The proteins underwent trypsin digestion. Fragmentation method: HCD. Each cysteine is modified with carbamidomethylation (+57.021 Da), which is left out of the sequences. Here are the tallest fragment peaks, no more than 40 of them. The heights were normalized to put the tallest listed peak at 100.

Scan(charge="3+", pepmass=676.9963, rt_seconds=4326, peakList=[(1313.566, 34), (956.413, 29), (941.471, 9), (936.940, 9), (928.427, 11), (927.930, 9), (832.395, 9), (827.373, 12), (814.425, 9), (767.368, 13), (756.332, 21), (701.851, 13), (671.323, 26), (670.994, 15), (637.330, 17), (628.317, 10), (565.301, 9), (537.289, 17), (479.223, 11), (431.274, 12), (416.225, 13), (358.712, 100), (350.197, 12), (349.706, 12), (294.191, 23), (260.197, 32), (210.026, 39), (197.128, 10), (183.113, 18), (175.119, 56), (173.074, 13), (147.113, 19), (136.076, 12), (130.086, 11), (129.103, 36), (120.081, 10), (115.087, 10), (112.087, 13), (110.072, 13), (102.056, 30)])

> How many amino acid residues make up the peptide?
Length: 16 residues.

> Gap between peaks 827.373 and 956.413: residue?
The difference is 129.040, which corresponds to glutamate (E), residue mass 129.043.

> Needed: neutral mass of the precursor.
The expression (m/z − 1.00728) × 3 evaluates to 2027.967 Da.

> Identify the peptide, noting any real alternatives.
[Gln->pyro-Glu]-QVREMEAELEDERKQR
ID confidence: confident, 99%

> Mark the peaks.
175.119,y1
431.274,y3
294.191,y4++
358.712,y5++
416.225,y6++
537.289,y8++
637.330,y10++
701.851,y11++
767.368,y12++
756.332,b6
827.373,b7
956.413,b8
1313.566,b11
927.930,b15++
349.706,y5-H2O++
350.197,y5-NH3++
814.425,y6-NH3
628.317,y10-H2O++
479.223,b4-NH3
183.113,a2
670.994,precursor-H2O+++
671.323,precursor-NH3+++
102.056,E immonium
112.087,R-NH3 immonium
928.427,b15++ iso1

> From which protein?
Myosin-9 (MYH9, P35579), residues 1590 to 1605.

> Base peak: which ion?
m/z 358.712 is assigned as y5++, that is, the last 5 residues (ERKQR), charge 2+.

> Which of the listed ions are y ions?
y1, y3, y4, y5, y6, y8, y10, y11 and y12.